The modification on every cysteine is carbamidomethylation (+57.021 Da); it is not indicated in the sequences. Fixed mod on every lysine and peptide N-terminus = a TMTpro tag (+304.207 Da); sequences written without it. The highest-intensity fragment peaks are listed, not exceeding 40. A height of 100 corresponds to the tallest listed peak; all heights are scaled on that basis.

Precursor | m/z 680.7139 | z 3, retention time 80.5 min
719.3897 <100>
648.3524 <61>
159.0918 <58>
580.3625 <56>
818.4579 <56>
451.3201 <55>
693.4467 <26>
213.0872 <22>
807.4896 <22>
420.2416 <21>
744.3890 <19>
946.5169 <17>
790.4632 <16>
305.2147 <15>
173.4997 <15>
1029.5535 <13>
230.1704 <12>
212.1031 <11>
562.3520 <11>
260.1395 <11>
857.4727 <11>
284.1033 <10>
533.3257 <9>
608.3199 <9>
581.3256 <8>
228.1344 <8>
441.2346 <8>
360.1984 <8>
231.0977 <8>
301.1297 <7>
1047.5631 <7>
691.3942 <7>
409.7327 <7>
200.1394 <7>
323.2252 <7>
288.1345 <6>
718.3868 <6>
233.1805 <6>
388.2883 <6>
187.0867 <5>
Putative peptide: DIDAVQTWNLEK
Conf.: 99%
Elemental formula: C79[13C]14H148N18[15N]4O28
Calculated mass: 2039.1185 Da
Bond coverage: 11 of 11
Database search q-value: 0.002
Taxon: Rattus norvegicus
Observed mass: 2039.120 Da
Order not fixed by the main ion series: none
Fragment ions: Imm-W 159.0918, VQ-CO internal 200.1394, VQ internal 228.1344, TW-CO internal 260.1395, TW internal 288.1345, WN internal 301.1297, tag ion 305.2147, b_1 420.2416, y_1 451.3201, b_2 533.3257, y_2-H2O 562.3520, y_2 580.3625, b_3 648.3524, a_4 691.3942, y_3 693.4467, b_4 719.3897, y_4-NH3 790.4632, y_4 807.4896, b_5 818.4579, b_6 946.5169, b_7-H2O 1029.5535, b_7 1047.5631

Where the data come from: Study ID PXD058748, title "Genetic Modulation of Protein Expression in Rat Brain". The sample was prepared from Rattus norvegicus. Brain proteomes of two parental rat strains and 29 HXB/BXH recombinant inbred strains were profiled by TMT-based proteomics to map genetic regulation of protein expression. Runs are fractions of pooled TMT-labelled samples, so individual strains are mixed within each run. Experimental condition: material: whole brain. Proteolysis: trypsin. Mass spectrometer: Orbitrap Fusion. Fragmentation method: HCD.